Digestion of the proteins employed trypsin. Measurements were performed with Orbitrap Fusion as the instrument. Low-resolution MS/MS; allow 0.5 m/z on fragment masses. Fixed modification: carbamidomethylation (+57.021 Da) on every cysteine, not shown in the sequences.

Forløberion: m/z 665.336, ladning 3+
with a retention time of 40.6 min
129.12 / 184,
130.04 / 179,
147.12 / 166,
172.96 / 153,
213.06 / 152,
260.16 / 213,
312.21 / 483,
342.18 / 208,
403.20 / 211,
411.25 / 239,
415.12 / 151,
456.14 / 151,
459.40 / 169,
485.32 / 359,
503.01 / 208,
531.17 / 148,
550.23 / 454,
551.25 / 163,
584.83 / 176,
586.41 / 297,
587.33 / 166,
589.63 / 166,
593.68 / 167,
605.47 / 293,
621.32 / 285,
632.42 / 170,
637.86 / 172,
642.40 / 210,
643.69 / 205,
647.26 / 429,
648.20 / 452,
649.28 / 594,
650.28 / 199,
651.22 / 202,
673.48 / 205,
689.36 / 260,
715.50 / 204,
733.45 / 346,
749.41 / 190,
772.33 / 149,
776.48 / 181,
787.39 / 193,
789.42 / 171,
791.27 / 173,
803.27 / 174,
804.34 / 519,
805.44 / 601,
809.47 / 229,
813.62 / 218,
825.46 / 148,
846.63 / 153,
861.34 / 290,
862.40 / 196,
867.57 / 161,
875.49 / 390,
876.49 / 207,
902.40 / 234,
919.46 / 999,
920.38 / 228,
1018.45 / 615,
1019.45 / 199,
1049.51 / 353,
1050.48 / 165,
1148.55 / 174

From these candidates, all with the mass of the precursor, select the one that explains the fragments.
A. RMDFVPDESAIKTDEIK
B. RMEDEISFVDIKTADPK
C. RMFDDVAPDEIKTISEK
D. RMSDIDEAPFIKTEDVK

RMDFVPDESAIKTDEIK, listed as A. In terms of matched b and y ions, the counts are 16 for A, 7 for B, 3 for C and 4 for D.

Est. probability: 99%
Assignments: 129.12 [a(1)+ or y(1)-H2O+] | 147.12 [y(1)+] | 260.16 [y(2)+] | 403.20 [b(3)+] | 459.40 [y(8)++] | 503.01 [y(9)++] | 550.23 [b(4)+] | 551.25 [b(4)+ isotope] | 621.32 [a(5)+] | 649.28 [b(5)+] | 650.28 [b(5)+ isotope] | 673.48 [y(12)++] | 733.45 [y(6)+] | 803.27 [b(14)++] | 861.34 [b(7)+] | 862.40 [b(7)+ isotope] | 919.46 [y(16)++] | 1148.55 [b(10)+]